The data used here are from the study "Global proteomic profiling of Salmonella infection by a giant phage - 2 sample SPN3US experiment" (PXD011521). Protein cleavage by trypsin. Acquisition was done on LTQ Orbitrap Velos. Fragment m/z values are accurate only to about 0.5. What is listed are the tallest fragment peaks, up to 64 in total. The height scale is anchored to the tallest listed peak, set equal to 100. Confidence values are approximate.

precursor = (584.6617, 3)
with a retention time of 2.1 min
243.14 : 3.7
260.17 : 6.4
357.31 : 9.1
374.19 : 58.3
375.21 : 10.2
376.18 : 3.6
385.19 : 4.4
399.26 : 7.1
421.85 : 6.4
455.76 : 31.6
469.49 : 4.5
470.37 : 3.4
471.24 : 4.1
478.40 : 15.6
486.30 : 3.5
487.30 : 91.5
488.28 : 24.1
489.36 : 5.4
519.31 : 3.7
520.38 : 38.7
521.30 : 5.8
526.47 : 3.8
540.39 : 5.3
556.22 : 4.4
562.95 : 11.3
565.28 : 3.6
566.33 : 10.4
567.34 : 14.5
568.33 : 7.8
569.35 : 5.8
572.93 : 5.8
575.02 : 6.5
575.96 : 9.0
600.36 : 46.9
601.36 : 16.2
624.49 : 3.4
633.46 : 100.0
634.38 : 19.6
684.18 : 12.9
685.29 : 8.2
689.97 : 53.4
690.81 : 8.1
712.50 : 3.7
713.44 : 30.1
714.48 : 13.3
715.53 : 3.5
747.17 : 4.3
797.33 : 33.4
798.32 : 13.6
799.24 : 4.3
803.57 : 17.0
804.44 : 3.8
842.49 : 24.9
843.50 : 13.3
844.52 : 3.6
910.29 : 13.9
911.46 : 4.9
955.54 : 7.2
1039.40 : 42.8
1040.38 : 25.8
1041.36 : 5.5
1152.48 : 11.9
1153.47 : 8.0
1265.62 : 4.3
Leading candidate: (+26)-EGVQEDILEILLNLK
Match probability: 75%
Could also be: none in contention
Neutral mass: 1750.963 Da
Fragment annotation: y2 = 260.17, y3 = 374.19, y4 = 487.30, y5 = 600.36, y6 = 713.44, y6^2+ = 357.31, y7 = 842.49, y7^2+ = 421.85, y8 = 955.54, y8^2+ = 478.40, b6 = 684.18, b7 = 797.33, b7^2+ = 399.26, b8 = 910.29, b8^2+ = 455.76, b9 = 1039.40, b9^2+ = 520.38, b10 = 1152.48, b11 = 1265.62, b11^2+ = 633.46, b12^2+ = 689.97, b14^2+ = 803.57, y2-NH3 = 243.14, y3 13C = 375.21, y4 13C = 488.28, y5 13C = 601.36, y6 13C = 714.48, b7 13C = 798.32, y7 13C = 843.50, b8 13C = 911.46, b9 13C = 1040.38, b10 13C = 1153.47